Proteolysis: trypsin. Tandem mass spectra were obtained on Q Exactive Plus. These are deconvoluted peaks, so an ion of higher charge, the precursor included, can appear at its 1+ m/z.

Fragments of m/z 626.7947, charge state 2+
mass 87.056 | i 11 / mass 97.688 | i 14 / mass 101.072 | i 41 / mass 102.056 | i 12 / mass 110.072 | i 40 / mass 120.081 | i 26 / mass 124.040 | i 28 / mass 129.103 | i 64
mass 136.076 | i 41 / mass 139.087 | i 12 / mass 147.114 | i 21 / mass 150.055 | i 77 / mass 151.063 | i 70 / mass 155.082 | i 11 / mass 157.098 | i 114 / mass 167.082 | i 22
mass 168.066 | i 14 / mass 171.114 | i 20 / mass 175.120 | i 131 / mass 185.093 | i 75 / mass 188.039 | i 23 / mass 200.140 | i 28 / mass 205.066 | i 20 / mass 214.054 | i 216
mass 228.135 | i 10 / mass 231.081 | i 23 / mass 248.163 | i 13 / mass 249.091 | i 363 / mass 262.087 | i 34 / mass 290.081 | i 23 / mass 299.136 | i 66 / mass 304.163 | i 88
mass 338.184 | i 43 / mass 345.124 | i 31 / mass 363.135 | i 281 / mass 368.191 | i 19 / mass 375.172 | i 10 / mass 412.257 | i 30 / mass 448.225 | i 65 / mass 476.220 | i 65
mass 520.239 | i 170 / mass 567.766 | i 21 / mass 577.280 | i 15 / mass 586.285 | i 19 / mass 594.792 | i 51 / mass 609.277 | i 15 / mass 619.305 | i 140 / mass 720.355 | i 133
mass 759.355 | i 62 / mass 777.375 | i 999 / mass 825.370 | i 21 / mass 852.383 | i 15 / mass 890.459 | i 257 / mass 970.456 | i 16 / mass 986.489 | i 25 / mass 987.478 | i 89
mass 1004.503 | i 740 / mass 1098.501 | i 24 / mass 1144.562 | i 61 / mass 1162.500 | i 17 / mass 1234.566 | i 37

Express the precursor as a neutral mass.
The calculation (m/z − 1.00728) × 2 returns 1251.575 Da.

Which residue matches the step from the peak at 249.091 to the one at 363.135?
Subtraction gives 114.044, which matches the residue mass of asparagine (N) (114.043).

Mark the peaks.
y1 +R = 175.120, y2 +E = 304.163, y4 +SE = 520.239, y5 +V = 619.305, y6 +T = 720.355, y7 +G = 777.375, y8 +L = 890.459, y9 +N = 1004.503, b2 +TM[Oxidation] = 249.091, b3 +N = 363.135, b4 +L = 476.220, y9-H2O = 986.489, y9-NH3 = 987.478, y10-NH3^2 = 567.766, b2-CH4SO = 185.093, b2-H2O = 231.081, b3-CH4SO = 299.136, b3-H2O = 345.124, a4 = 448.225, internal LG = 171.114, internal NL-CO = 200.140, internal NL = 228.135, internal M[Oxidation]N = 262.087, internal M[Oxidation]NL = 375.172, immonium N = 87.056, immonium E = 102.056

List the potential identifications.
TM[Oxidation]NLGTVSEER
Probability: 0.99

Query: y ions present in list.
y1, y2, y4, y5, y6, y7, y8 and y9.

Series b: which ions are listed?
b2, b3 and b4.

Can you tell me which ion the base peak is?
The ion y7 accounts for m/z 777.375: the last 7 residues (GTVSEER), charge 1+.

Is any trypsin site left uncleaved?
It has none.